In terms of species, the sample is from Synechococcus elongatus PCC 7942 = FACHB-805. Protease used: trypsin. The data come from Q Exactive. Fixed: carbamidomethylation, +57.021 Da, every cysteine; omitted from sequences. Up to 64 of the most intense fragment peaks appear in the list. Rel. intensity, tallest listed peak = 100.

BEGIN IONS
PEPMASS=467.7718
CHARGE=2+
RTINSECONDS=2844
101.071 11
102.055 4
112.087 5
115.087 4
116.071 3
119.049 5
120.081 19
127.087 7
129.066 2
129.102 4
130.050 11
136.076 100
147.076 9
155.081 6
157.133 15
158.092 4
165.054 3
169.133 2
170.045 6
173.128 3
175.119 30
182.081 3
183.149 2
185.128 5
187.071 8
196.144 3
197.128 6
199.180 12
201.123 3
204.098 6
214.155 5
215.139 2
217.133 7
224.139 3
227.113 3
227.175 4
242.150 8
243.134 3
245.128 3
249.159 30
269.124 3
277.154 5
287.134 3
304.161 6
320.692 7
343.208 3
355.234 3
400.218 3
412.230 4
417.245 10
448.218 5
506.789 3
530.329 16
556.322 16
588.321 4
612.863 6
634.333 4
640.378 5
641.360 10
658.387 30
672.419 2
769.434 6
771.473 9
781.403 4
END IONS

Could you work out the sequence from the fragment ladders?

Neutral mass 933.529 Da (precursor m/z 467.7718, 2+).

With water plus a proton (19.018) as the starting point, the y ladder from the C-terminus reads:
y1 175.119: +156.101 = R
y2 304.161: +129.042 = E
y3 417.245: +113.084 = L/I
y4 530.329: +113.084 = L/I
y5 658.387: +128.058 = Q
y6 771.473: +113.086 = L/I
Last y ion to whole peptide (MH+): 163.06 = Y

Matched peptide: YLQLLER. Calculated mass: 933.528 Da. The steps do not tell L from I, so the letters chosen there are not shown by the ladders.

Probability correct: 99%
Assigned peaks:
| m/z | ion |
|---|---|
| 175.119 | y1 |
| 304.161 | y2 |
| 417.245 | y3 |
| 530.329 | y4 |
| 658.387 | y5 |
| 771.473 | y6 |
| 277.154 | b2 |
| 158.092 | y1-NH3 |
| 287.134 | y2-NH3 |
| 400.218 | y3-NH3 |
| 640.378 | y5-H2O |
| 641.360 | y5-NH3 |
| 320.692 | y5-H2O 2+ |
| 249.159 | a2 |
| 199.180 | internal-LL-CO |
| 214.155 | internal-LQ-CO |
| 215.139 | internal-LE-CO |
| 227.175 | internal-LL |
| 242.150 | internal-LQ |
| 243.134 | internal-LE |
| 355.234 | internal-LQL |
| 101.071 | imm. Q |
| 102.055 | imm. E |
| 112.087 | imm. R-NH3 |
| 136.076 | imm. Y |